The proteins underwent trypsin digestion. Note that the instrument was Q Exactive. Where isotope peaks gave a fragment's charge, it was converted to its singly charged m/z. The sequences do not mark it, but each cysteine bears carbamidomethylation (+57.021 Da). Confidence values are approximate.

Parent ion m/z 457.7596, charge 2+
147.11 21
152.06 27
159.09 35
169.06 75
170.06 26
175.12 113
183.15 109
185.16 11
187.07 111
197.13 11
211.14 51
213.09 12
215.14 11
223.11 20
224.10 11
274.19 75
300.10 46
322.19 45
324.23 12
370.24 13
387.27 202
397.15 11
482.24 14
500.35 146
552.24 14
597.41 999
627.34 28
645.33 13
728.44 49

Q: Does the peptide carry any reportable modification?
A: No, nothing to report.

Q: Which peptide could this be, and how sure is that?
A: EGMPLIVR
Confidence: firm, 99%

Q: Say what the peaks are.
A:
- 169.06: b2-H2O+
- 175.12: y1+
- 183.15: PL-CO internal
- 187.07: b2+
- 211.14: PL internal
- 274.19: y2+
- 300.10: b3-H2O+
- 324.23: PLI internal
- 370.24: y3-NH3+
- 387.27: y3+
- 397.15: b4-H2O+
- 500.35: y4+
- 597.41: y5+

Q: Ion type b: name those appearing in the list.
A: b2.

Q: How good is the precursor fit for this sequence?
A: The error is -1.0 ppm relative to the theoretical m/z of 457.7600.

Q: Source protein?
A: rRNA biogenesis protein RRP5 (let-716, Q18038), residues 206 to 213.

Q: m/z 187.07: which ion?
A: That's b2+ at m/z 187.07, in other words the first 2 residues (EG), charge 1+.